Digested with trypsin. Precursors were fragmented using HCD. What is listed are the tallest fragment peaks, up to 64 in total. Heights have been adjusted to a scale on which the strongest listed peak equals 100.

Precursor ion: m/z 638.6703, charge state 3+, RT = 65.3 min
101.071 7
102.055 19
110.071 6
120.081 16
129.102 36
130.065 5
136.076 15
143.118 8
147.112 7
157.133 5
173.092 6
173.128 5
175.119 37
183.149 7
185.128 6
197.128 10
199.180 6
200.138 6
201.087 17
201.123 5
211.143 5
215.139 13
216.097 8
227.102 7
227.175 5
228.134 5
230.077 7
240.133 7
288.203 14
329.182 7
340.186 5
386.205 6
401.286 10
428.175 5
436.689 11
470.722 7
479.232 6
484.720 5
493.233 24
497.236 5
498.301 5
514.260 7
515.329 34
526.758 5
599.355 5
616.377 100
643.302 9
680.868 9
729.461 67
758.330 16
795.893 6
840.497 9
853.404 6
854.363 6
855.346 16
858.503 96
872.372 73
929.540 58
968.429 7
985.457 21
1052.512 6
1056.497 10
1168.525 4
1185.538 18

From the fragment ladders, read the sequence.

For the precursor at m/z 638.6703 in charge state 3+, the neutral mass is 1912.989 Da.

y series, read from the C-terminus, starting from water plus a proton (19.018):
y1 175.119: +156.101 = R
y2 288.203: +113.084 = L/I
y3 401.286: +113.083 = L/I
y4 515.329: +114.043 = N
y5 616.377: +101.048 = T
y6 729.461: +113.084 = L/I
y7 858.503: +129.042 = E
y8 929.540: +71.037 = A
From the final y ion to the whole peptide (MH+): 984.46 = residues not identified by this step

b series, reading in from the N-terminus, initial value a proton (1.007):
b(n) 386.205: +385.198 = residues not identified by this step
b(n) 514.260: +128.055 = Q
b(n) 643.302: +129.042 = E
b(n) 758.330: +115.028 = D
b(n) 872.372: +114.042 = N
b(n) 985.457: +113.085 = L/I
b(n) 1056.497: +71.040 = A
b(n) 1185.538: +129.041 = E

Reading, N- to C-terminus: {385.198}QEDNLAELTNLLR (unresolved stretches are given as masses). I and L are not distinguished.

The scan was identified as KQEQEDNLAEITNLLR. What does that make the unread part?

385.198 Da is KQE, whose residues add up to 385.196.
Peptide mass: 1912.985 Da (calculated).

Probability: 99%
Ions assigned: 175.119 -> y1, 288.203 -> y2, 401.286 -> y3, 515.329 -> y4, 616.377 -> y5, 729.461 -> y6, 858.503 -> y7, 929.540 -> y8, 386.205 -> b3, 514.260 -> b4, 643.302 -> b5, 758.330 -> b6, 872.372 -> b7, 436.689 -> b7²⁺, 985.457 -> b8, 493.233 -> b8²⁺, 1056.497 -> b9, 1185.538 -> b10, 498.301 -> y4-NH3, 599.355 -> y5-NH3, 840.497 -> y7-H2O, 240.133 -> b2-NH3, 120.081 -> b2-H2O²⁺, 497.236 -> b4-NH3, 854.363 -> b7-H2O, 855.346 -> b7-NH3, 428.175 -> b7-NH3²⁺, 968.429 -> b8-NH3, 484.720 -> b8-NH3²⁺, 157.133 -> LA-CO internal, 173.092 -> AE-CO internal, 185.128 -> LA internal, 197.128 -> IT-H2O internal, 199.180 -> LL-CO internal, 200.138 -> NL-CO internal, 201.087 -> AE internal, 215.139 -> IT internal, 216.097 -> TN internal, 227.175 -> LL internal, 228.134 -> NL internal, 230.077 -> DN internal, 329.182 -> ITN internal, 101.071 -> immonium Q, 102.055 -> immonium E